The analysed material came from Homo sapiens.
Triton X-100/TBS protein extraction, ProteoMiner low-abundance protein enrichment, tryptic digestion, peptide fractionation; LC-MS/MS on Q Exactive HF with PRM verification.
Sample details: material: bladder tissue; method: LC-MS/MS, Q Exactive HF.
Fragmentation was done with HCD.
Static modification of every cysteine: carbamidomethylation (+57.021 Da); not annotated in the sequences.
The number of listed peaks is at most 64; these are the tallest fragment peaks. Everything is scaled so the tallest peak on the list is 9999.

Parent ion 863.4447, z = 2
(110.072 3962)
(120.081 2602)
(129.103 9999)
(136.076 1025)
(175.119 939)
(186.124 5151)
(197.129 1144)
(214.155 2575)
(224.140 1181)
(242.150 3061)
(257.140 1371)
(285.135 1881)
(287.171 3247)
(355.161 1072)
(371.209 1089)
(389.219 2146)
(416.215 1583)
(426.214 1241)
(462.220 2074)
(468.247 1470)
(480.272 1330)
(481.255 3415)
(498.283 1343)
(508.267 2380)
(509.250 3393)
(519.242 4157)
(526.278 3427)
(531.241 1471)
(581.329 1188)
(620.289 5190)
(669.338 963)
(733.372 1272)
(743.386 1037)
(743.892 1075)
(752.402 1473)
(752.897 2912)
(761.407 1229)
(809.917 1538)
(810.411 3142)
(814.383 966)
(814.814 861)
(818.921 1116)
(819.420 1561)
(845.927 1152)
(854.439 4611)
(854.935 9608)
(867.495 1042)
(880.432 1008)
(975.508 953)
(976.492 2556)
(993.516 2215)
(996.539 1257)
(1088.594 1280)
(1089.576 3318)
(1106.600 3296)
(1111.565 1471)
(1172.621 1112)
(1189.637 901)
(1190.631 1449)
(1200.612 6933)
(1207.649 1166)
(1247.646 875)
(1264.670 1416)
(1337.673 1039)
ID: QLFHPEQLITGKEDA 50% or QIFHPEQLITGKEDA 50%
The I/L forms fit the peaks equally well.
Measured neutral mass: 1724.875 Da
Matched peaks (top candidate):
(110.072 3962) H immonium
(120.081 2602) F immonium
(129.103 9999) unassigned
(136.076 1025) unassigned
(175.119 939) unassigned
(186.124 5151) int GK
(197.129 1144) unassigned
(214.155 2575) a2
(224.140 1181) b2-H2O
(242.150 3061) b2
(257.140 1371) int FH-CO
(285.135 1881) int FH
(287.171 3247) int TGK
(355.161 1072) int PEQ
(371.209 1089) b3-H2O
(389.219 2146) b3
(416.215 1583) int TGKE
(426.214 1241) unassigned
(462.220 2074) y4
(468.247 1470) int PEQL
(480.272 1330) unassigned
(481.255 3415) unassigned
(498.283 1343) a4
(508.267 2380) b4-H2O
(509.250 3393) b4-NH3
(519.242 4157) y5
(526.278 3427) b4
(531.241 1471) unassigned
(581.329 1188) int PEQLI
(620.289 5190) y6
(669.338 963) y12^2+
(733.372 1272) y7
(743.386 1037) unassigned
(743.892 1075) unassigned
(752.402 1473) b13-H2O^2+
(752.897 2912) b13-NH3^2+
(761.407 1229) b13^2+
(809.917 1538) b14-H2O^2+
(810.411 3142) b14-NH3^2+
(814.383 966) unassigned
(814.814 861) unassigned
(818.921 1116) b14^2+
(819.420 1561) b14^2+ 13C
(845.927 1152) unassigned
(854.439 4611) p-H2O^2+
(854.935 9608) p-NH3^2+
(867.495 1042) unassigned
(880.432 1008) b7
(975.508 953) b8-H2O
(976.492 2556) b8-NH3
(993.516 2215) b8
(996.539 1257) unassigned
(1088.594 1280) b9-H2O
(1089.576 3318) b9-NH3
(1106.600 3296) b9
(1111.565 1471) unassigned
(1172.621 1112) unassigned
(1189.637 901) b10-H2O
(1190.631 1449) b10-NH3
(1200.612 6933) y11
(1207.649 1166) b10
(1247.646 875) b11-NH3
(1264.670 1416) b11
(1337.673 1039) y12